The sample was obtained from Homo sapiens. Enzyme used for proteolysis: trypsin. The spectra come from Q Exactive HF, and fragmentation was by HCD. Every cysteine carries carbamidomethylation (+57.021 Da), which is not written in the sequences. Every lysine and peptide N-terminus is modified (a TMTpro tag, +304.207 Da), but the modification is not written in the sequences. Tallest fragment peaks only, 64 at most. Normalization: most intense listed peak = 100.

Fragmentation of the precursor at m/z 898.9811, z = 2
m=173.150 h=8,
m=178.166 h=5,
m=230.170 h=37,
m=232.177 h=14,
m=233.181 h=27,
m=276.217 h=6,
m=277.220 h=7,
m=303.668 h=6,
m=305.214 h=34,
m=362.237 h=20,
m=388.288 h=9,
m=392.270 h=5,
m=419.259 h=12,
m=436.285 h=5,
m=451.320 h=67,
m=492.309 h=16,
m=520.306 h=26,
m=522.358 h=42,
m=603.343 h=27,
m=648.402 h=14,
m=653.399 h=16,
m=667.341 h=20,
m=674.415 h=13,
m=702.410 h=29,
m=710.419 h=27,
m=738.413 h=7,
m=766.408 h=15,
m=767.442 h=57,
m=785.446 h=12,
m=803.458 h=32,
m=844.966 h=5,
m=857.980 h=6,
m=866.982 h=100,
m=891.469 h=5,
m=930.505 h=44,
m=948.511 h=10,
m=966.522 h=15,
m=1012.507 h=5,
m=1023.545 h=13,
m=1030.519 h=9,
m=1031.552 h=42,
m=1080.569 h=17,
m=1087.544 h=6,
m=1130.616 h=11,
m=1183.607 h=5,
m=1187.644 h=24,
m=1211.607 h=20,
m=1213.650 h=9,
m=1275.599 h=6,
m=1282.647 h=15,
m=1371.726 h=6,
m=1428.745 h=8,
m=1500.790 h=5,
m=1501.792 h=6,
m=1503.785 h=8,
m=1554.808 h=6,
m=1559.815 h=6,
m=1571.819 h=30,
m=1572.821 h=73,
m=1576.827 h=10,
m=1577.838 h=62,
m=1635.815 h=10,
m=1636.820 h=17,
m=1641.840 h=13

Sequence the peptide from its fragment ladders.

Precursor at m/z 898.9811 and 2+, hence neutral mass 1795.948 Da.

From the C-terminus, the y series, with water plus one proton (19.018) as its origin:
y1 451.320: +432.302 = K(+304.21)
y2 522.358: +71.038 = A
y3 653.399: +131.041 = M
y4 710.419: +57.020 = G
y5 767.442: +57.023 = G
y6 930.505: +163.063 = Y
y7 1031.552: +101.047 = T
y8 1130.616: +99.064 = V
Delta (MH+ - last y): 666.34 = residues left unassigned

b series from the N-terminal end, starting value H+ (1.007):
b1 362.237: +361.230 = G with the terminal +304.21
b2 419.259: +57.022 = G
b3 520.306: +101.047 = T
b4 667.341: +147.035 = M(+15.99)
b5 766.408: +99.067 = V
b7 1030.519: +264.111 = a gap consistent with T + Y
b8 1087.544: +57.025 = G
b10 1275.599: +188.055 = a gap consistent with G + M
Remainder from the last b ion to MH+ minus water: 503.35 = a gap consistent with A + K(+304.21)

The assignment is GGTM[Oxidation]VTYGGMAK, and calculation gives its mass as 1795.946 Da.

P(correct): 0.99
Marked peaks:
- tag ion, 305.214
- b1, 362.237
- b2, 419.259
- y1, 451.320
- a3, 492.309
- b3, 520.306
- y2, 522.358
- b4-64, 603.343
- y3, 653.399
- b4, 667.341
- b5-64, 702.410
- y4, 710.419
- a5, 738.413
- b5, 766.408
- y5, 767.442
- b6-64, 803.458
- precursor-64^2, 866.982
- y6, 930.505
- b7-64, 966.522
- b7-18, 1012.507
- b8-64, 1023.545
- b7, 1030.519
- y7, 1031.552
- b9-64, 1080.569
- b8, 1087.544
- y8, 1130.616
- b10-64, 1211.607
- y9-64, 1213.650
- b10, 1275.599
- b11-64, 1282.647
- y11-64, 1371.726